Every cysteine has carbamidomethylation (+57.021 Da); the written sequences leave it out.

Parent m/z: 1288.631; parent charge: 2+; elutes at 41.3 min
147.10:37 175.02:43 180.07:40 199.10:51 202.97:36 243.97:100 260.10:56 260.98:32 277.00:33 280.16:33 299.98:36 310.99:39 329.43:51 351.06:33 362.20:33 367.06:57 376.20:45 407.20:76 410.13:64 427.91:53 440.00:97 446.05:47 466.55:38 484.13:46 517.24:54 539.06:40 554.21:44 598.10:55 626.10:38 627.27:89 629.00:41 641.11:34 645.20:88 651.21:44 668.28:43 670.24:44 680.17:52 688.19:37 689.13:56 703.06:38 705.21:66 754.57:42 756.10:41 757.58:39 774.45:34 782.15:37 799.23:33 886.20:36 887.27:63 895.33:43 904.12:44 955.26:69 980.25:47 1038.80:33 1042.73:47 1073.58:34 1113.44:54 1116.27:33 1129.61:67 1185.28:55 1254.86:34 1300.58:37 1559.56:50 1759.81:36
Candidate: AEMLEMLSIMQNLNALEQLNDR
Est. probability: 90%
Competing matches: nothing close
Chemical formula: C107H182N30O37S3; Share of listed intensity explained: 13%; Neutral mass: 2575.247 Da
Fragment ions:
175.02: y1
517.24: y4
645.20: y5
774.45: y6
887.27: y7
1185.28: y10
705.21: b6

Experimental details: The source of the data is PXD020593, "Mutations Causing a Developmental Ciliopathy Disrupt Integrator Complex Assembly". Organisms in this study: Drosophila melanogaster and Homo sapiens. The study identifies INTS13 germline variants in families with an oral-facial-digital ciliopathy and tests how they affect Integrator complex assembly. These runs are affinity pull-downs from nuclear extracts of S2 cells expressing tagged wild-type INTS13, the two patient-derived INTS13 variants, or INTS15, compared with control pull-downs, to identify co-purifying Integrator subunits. Cleaved with trypsin. Mass spectrometer used: Orbitrap Fusion. Fragment masses are of low resolution, good to about 0.5 m/z.